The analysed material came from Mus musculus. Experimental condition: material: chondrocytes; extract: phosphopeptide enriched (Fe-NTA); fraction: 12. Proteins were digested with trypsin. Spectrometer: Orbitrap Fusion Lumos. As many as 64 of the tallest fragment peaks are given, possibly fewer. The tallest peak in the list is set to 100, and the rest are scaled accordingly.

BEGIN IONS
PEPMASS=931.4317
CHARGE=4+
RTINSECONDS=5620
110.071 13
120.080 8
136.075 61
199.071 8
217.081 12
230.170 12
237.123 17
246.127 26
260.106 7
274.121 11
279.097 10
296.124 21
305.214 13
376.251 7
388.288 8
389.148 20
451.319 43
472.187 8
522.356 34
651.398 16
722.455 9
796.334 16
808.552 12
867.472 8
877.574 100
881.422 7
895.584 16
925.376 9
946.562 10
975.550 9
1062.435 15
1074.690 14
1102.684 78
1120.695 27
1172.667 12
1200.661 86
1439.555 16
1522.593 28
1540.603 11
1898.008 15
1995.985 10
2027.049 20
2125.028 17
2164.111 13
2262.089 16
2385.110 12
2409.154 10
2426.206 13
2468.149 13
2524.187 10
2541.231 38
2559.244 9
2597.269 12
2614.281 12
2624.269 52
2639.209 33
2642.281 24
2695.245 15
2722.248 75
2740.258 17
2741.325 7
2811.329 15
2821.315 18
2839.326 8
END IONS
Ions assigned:
y2	296.124
b1	376.251
b2	808.552
b3	975.550
b5	1200.661
b12	1995.985
b13	2125.028
b14	2262.089
b15	2409.154
b16	2524.187
b17	2639.209
b18	2740.258
b19	2839.326
y2-NH3	279.097
b3-H3PO4	877.574
b5-H3PO4	1102.684
b12-H3PO4	1898.008
b13-H3PO4	2027.049
b14-H3PO4	2164.111
b16-H3PO4	2426.206
b17-H3PO4	2541.231
b18-H3PO4	2642.281
b18-H2O	2722.248
b19-H2O	2821.315
a5	1172.667
a19	2811.329
int DT-H2O	199.071
int DT	217.081
int C[Carbamidomethyl]L-CO	246.127
int VC[Carbamidomethyl]	260.106
int C[Carbamidomethyl]L	274.121
int C[Carbamidomethyl]LD	389.148
Imm-H	110.071
Imm-F	120.080
Imm-Y	136.075
whole tag	305.214
Proposed peptides:
1. [TMTpro]-AK[TMTpro]S[Phospho]PQPPVEEEDEHFDDTVVC[Carbamidomethyl]LDTYN (almost certain)
Chemical formula: C146[13C]14H243N34[15N]4O59PS; Bonds covered: 13 of 25; Protein match: Heterogeneous nuclear ribonucleoprotein U (Hnrnpu, Q8VEK3); Protein's organism: Mus musculus; Observed mass: 3721.698 Da; Residues the ladder does not order: P4-Q5, P6-D12, V20-T24, Y25-N26